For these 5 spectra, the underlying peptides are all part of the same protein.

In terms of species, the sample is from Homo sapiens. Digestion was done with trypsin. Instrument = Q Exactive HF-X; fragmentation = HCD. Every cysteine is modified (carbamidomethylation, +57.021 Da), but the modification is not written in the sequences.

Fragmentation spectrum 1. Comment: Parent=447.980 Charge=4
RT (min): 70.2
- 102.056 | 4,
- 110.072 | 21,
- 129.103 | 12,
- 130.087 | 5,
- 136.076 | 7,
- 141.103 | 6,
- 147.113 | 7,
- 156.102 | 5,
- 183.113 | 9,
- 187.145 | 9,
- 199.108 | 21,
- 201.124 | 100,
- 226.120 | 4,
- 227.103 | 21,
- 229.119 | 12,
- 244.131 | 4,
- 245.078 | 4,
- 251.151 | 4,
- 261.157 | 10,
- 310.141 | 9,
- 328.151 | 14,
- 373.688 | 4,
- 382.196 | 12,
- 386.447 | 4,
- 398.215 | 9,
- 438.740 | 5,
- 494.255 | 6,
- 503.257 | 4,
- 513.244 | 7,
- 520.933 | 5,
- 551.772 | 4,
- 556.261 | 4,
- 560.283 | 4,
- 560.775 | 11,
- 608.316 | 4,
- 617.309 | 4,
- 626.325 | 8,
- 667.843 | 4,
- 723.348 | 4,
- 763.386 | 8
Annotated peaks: 147.113 -> y1 +K, 261.157 -> y2 +N, 398.215 -> y3 +H, 513.244 -> y4 +D, 626.325 -> y5 +L, 763.386 -> y6 +H, 382.196 -> y6++, 438.740 -> y7++ +L, 503.257 -> y8++ +E, 560.775 -> y9++ +N[Deamidated], 617.309 -> y10++ +L, 667.843 -> y11++ +T, 520.933 -> y13+++ +PE, 229.119 -> b2 +DL, 556.261 -> b5 +PET, 129.103 -> y1-H2O, 130.087 -> y1-NH3, 244.131 -> y2-NH3, 608.316 -> y5-H2O, 373.688 -> y6-NH3++, 494.255 -> y8-H2O++, 551.772 -> y9-H2O++, 723.348 -> y12-H2O++, 201.124 -> a2, 199.108 -> int(PE-CO), 227.103 -> int(PE), 245.078 -> int(N[Deamidated]E), 251.151 -> int(LH), 310.141 -> int(PET-H2O), 328.151 -> int(PET), 102.056 -> E immonium, 110.072 -> H immonium
Best match: DLPETLN[Deamidated]ELHLDHNK 85% or DLPETLNELHLDHNK selected as M+1 15%
Either deamidation, or the instrument picked a heavier isotope.

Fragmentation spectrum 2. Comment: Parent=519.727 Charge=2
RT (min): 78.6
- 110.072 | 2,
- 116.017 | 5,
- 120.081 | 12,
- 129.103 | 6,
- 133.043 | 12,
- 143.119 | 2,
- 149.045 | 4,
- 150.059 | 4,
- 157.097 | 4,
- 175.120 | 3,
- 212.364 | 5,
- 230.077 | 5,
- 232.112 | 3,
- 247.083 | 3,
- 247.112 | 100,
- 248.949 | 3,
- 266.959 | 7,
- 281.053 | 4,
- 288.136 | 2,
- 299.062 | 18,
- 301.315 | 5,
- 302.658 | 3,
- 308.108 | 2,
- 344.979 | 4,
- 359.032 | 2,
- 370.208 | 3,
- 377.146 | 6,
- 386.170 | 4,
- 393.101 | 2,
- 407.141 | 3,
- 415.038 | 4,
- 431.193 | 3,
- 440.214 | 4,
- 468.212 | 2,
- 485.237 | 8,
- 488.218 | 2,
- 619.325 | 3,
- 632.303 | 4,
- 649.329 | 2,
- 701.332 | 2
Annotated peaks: 150.059 -> y1 +M, 247.112 -> y2 +P, 407.141 -> y3 +C, 157.097 -> b2 +VG, 370.208 -> b4 +VN, 485.237 -> b5 +D, 632.303 -> b6 +F, 468.212 -> b5-NH3, 129.103 -> a2, 230.077 -> int(ND), 308.108 -> int(FC), 377.146 -> int(NDF), 386.170 -> int(GVND), 120.081 -> F immonium, 133.043 -> C(cam) immonium
Best match: VGVNDFCPM 99%

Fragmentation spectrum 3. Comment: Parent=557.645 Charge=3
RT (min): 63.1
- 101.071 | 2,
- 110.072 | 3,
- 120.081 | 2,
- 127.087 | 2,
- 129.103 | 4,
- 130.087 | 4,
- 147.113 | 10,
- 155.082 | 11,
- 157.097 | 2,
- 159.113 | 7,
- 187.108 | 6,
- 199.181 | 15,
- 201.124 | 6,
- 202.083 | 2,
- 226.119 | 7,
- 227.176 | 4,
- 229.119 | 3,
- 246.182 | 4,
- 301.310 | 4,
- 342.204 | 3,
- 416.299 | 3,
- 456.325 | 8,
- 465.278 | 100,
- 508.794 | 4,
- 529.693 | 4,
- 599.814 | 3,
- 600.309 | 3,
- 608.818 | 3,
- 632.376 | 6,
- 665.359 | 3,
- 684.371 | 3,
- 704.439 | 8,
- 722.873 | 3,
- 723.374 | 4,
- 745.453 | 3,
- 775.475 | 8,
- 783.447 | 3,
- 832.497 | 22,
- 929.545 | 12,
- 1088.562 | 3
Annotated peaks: 147.113 -> y1 +K, 416.299 -> y3 +LR, 632.376 -> y5 +SE, 745.453 -> y6 +I, 1088.562 -> y9 +NND, 608.818 -> y10++ +Q, 665.359 -> y11++ +L, 722.873 -> y12++ +D, 227.176 -> b2 +LL, 342.204 -> b3 +D, 129.103 -> y1-H2O, 130.087 -> y1-NH3, 599.814 -> y10-H2O++, 600.309 -> y10-NH3++, 199.181 -> a2, 101.071 -> Q immonium, 723.374 -> y12++ M+1
Best match: LLDLQNNDISELRK 99%

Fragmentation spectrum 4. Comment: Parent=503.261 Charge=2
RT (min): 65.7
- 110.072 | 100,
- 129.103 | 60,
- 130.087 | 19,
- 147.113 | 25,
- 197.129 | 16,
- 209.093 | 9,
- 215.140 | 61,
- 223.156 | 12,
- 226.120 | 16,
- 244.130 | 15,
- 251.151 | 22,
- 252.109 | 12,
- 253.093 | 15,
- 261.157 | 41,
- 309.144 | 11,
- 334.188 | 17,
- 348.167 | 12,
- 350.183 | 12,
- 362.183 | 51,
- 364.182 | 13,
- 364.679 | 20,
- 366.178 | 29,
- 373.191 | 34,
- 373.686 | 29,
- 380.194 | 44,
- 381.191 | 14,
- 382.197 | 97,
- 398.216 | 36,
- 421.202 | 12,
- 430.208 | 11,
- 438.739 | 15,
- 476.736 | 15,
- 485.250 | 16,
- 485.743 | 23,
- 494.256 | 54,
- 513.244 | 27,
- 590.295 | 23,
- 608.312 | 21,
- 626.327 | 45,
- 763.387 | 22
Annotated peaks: 147.113 -> y1 +K, 261.157 -> y2 +N, 398.216 -> y3 +H, 513.244 -> y4 +D, 626.327 -> y5 +L, 763.387 -> y6 +H, 382.197 -> y6++, 438.739 -> y7++ +L, 380.194 -> b3 +ELH, 608.312 -> b5 +LD, 430.208 -> b7++ +HN, 129.103 -> y1-H2O, 130.087 -> y1-NH3, 244.130 -> y2-NH3, 381.191 -> y3-NH3, 373.686 -> y6-NH3++, 362.183 -> b3-H2O, 590.295 -> b5-H2O, 364.182 -> b6-H2O++, 421.202 -> b7-H2O++, 215.140 -> a2, 494.256 -> precursor-H2O++, 223.156 -> int(LH-CO), 251.151 -> int(LH), 252.109 -> int(HN), 253.093 -> int(DH), 366.178 -> int(HLD), 110.072 -> H immonium
Best match: ELHLDHNK 99%

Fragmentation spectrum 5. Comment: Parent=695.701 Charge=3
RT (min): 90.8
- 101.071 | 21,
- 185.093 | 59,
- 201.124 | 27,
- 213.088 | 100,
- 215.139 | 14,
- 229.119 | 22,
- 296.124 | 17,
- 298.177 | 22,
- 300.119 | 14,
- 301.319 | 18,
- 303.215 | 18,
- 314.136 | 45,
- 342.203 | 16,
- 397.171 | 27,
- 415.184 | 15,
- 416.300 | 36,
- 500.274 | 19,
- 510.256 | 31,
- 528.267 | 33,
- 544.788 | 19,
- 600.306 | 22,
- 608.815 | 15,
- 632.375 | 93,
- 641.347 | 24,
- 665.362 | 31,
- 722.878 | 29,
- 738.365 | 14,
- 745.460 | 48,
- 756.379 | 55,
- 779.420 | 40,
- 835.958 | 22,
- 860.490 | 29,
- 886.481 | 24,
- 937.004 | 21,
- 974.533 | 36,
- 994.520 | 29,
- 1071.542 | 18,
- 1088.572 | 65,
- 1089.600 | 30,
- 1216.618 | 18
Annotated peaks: 303.215 -> y2 +RK, 416.300 -> y3 +L, 632.375 -> y5 +SE, 745.460 -> y6 +I, 860.490 -> y7 +D, 974.533 -> y8 +N, 1088.572 -> y9 +N, 544.788 -> y9++, 1216.618 -> y10 +Q, 608.815 -> y10++, 665.362 -> y11++ +L, 722.878 -> y12++ +D, 779.420 -> y13++ +L, 835.958 -> y14++ +L, 886.481 -> y15++ +T, 937.004 -> y16++ +T, 994.520 -> y17++ +D, 213.088 -> b2 +PD, 314.136 -> b3 +T, 415.184 -> b4 +T, 528.267 -> b5 +L, 641.347 -> b6 +L, 756.379 -> b7 +D, 1071.542 -> y9-NH3, 600.306 -> y10-NH3++, 296.124 -> b3-H2O, 397.171 -> b4-H2O, 510.256 -> b5-H2O, 738.365 -> b7-H2O, 185.093 -> a2, 500.274 -> a5, 201.124 -> int(IS), 215.139 -> int(TL), 229.119 -> int(LD), 342.203 -> int(LLD), 101.071 -> Q immonium
Best match: PDTTLLDLQNNDISELRK 99%

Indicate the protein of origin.
Biglycan (BGN, P21810).

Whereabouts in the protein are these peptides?
PDTTLLDLQNNDISELRK (90-107), LLDLQNNDISELRK (94-107), DLPETLNELHLDHNK (226-240), ELHLDHNK (233-240), VGVNDFCPM (315-323).

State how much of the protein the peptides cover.
42 of 368 residues; coverage 11%.